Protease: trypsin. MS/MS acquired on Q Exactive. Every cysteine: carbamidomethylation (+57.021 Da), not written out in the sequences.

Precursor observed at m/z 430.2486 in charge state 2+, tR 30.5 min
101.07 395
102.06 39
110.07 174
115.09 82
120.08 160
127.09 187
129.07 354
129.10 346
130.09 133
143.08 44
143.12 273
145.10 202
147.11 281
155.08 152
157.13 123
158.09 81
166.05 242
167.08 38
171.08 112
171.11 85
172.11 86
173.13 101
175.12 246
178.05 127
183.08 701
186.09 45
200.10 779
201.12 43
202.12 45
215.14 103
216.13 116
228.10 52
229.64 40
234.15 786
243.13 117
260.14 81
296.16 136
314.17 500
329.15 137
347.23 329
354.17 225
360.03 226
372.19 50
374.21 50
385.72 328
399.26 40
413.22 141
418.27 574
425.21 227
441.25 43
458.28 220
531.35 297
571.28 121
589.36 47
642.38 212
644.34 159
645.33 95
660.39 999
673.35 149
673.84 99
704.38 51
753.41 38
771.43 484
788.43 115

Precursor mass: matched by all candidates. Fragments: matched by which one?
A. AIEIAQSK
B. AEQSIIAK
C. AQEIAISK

The peptide is AQEIAISK (C). Matches among the b and y ions: 3 for A, 3 for B and 8 for C.

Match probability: 0.99
Assigned peaks:
101.07	Imm-Q
102.06	Imm-E
129.10	y1-H2O
130.09	y1-NH3
147.11	y1
172.11	a2
183.08	b2-NH3
200.10	b2
201.12	y4-NH3^2+
215.14	int EI-CO
216.13	y2-H2O
234.15	y2
243.13	int EI
296.16	int EIA-H2O
314.17	int EIA
329.15	b3
347.23	y3
385.72	y7-H2O^2+
418.27	y4
425.21	b4-NH3
531.35	y5
642.38	y6-H2O
660.39	y6
771.43	y7-NH3